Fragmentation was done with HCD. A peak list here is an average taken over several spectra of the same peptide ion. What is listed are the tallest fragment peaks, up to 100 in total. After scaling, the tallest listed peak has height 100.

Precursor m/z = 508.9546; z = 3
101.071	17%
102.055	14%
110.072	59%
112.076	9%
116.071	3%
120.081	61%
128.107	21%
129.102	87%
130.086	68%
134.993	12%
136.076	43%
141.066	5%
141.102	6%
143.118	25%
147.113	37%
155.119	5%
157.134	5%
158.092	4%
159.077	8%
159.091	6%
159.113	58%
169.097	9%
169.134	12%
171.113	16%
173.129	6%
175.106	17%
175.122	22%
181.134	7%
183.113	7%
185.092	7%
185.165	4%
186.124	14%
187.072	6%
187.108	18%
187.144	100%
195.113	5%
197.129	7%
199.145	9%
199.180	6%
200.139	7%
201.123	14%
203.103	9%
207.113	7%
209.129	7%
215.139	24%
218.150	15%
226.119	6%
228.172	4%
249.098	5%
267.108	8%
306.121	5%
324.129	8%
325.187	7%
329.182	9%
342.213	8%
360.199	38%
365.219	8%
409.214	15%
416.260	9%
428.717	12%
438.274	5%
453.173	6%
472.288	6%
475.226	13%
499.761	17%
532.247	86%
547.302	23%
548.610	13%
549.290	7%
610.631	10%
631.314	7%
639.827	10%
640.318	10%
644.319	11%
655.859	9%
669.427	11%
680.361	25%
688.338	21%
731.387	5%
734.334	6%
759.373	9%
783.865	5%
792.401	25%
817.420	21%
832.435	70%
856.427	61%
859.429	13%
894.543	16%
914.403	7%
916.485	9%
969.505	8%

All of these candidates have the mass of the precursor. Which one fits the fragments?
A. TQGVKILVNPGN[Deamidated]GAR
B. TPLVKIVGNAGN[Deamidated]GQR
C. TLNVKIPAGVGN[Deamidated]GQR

Candidate C: TLNVKIPAGVGN[Deamidated]GQR. Matching b and y ions: 2 for A, 4 for B and 15 for C.

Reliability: almost certain, 99%
Explained peaks:
y1 +R	175.122
y3 +GQ	360.199
y4 +N[Deamidated]	475.226
y5 +G	532.247
y6 +V	631.314
y7 +G	688.338
y8 +A	759.373
y9 +P	856.427
y9 2+	428.717
y10 +I	969.505
y13 2+ +NVK	655.859
b2 +TL	215.139
b3 +N	329.182
b6 +VKI	669.427
b9 +PAG	894.543
y1-NH3	158.092
b2-H2O	197.129
a2	187.144
int. PAG	226.119
int. PAGV	325.187
int. NVK	342.213
imm Q	101.071